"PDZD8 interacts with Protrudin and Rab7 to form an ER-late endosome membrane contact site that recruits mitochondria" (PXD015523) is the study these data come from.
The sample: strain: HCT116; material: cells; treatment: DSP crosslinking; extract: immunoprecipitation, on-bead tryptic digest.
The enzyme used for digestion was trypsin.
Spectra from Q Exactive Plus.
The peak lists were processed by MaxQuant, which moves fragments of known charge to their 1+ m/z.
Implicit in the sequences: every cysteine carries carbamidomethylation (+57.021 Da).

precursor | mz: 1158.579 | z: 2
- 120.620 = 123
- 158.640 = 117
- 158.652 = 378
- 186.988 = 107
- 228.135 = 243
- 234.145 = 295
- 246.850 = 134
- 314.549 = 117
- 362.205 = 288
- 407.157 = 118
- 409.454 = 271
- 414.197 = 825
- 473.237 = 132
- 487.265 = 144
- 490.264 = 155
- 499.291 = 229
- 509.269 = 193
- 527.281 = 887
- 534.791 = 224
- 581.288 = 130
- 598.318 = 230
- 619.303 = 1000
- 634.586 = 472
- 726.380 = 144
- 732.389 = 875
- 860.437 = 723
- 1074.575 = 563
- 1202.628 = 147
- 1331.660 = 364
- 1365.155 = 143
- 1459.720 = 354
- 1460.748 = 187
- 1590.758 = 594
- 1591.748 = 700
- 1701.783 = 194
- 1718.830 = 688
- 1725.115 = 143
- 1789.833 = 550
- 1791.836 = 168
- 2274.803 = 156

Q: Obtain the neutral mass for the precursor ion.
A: It comes to 2315.143 Da, via (m/z − 1.00728) × 2.

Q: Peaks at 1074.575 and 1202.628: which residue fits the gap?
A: With a residue mass of 128.059, glutamine (Q) matches the gap of 128.053.

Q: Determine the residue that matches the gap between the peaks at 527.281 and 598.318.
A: That is a gap of 71.037, so it matches alanine (A) (residue mass 71.037).

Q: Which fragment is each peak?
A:
y2: 234.145
y3: 362.205
y4: 490.264
y5: 619.303
y6: 732.389
y7: 860.437
y9: 1074.575
y10: 1202.628
y11: 1331.660
y12: 1459.720
y13: 1590.758
y14: 1718.830
b4: 414.197
b5: 527.281
b6: 598.318
b7: 726.380
y4-NH3: 473.237
y14-NH3: 1701.783
b5-H2O: 509.269
b6-NH3: 581.288
LN internal: 228.135
y13 M+1: 1591.748

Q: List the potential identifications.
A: DALNLAQMQEQTLQLEQQSK
Estimated confidence: 0.99

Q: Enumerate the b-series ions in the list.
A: b4, b5, b6 and b7.

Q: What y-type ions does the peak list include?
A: y2, y3, y4, y5, y6, y7, y9, y10, y11, y12, y13 and y14.

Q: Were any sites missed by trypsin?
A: There are none.